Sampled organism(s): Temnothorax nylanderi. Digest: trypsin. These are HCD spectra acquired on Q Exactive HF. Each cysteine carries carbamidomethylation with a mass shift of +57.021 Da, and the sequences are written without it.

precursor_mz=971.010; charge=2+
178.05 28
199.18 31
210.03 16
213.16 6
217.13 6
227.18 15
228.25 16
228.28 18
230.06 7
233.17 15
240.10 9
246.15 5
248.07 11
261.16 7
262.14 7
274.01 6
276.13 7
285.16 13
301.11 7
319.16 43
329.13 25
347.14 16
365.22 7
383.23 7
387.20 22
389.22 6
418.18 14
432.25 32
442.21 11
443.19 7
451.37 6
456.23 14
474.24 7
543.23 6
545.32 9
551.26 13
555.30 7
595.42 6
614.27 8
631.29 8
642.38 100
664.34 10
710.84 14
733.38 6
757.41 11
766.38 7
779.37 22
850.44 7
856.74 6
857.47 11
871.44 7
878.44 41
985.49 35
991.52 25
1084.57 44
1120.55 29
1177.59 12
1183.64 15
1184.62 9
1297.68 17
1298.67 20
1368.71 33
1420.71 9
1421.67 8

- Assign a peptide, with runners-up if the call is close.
  1. LICSVANVVNNDPIIGDK [0.99]

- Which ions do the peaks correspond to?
  199.18: a2 | 227.18: b2 | 230.06: internal CS-H2O | 248.07: internal CS | 262.14: y2 | 285.16: internal VAN | 319.16: y3 | 329.13: internal CSV-H2O | 347.14: internal CSV | 387.20: b3 | 418.18: internal CSVA | 432.25: y4 | 443.19: internal VNND | 456.23: b4-H2O | 474.24: b4 | 555.30: b5-H2O | 642.38: y6 | 757.41: y7 | 857.47: b8 | 871.44: y8 | 985.49: y9 | 1084.57: y10 | 1183.64: y11 | 1184.62: b11 | 1297.68: y12 | 1298.67: y12 M+1 | 1368.71: y13